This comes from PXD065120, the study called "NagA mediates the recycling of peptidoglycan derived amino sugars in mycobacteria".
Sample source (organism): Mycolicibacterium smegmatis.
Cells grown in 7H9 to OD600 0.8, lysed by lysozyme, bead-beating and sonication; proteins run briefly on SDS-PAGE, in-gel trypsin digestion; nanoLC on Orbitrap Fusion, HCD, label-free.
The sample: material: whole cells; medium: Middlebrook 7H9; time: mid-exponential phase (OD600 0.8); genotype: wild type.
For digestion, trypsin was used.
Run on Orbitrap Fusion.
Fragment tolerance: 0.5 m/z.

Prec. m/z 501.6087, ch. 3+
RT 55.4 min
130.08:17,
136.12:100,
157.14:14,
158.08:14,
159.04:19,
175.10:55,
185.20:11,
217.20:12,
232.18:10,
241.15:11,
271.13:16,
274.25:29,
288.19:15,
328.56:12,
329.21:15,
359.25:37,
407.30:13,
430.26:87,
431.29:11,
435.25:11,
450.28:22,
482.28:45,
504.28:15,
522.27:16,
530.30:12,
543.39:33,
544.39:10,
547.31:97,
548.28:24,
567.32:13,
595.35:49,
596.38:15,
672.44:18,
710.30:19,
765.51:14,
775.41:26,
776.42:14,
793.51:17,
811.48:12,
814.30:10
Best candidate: RPVELPTYPFQR (99%)
PTMs: none; Calculated monoisotopic mass: 1501.8041 Da; Bond coverage: 7 of 11; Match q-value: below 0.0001; Taxon: Mycolicibacterium smegmatis; Residues the ladder does not order: R1-E4, F10-Q11
Identified fragments:
immonium Y: 136.12
y1-H2O: 157.14
y1-NH3: 158.08
y1: 175.10
y4++: 274.25
y3: 450.28
b4: 482.28
y4-NH3: 530.30
y4: 547.31
y4 isotope: 548.28
b5: 595.35
b5 isotope: 596.38
y5: 710.30
b7-H2O: 775.41
b7-H2O isotope: 776.42
b7: 793.51
y6: 811.48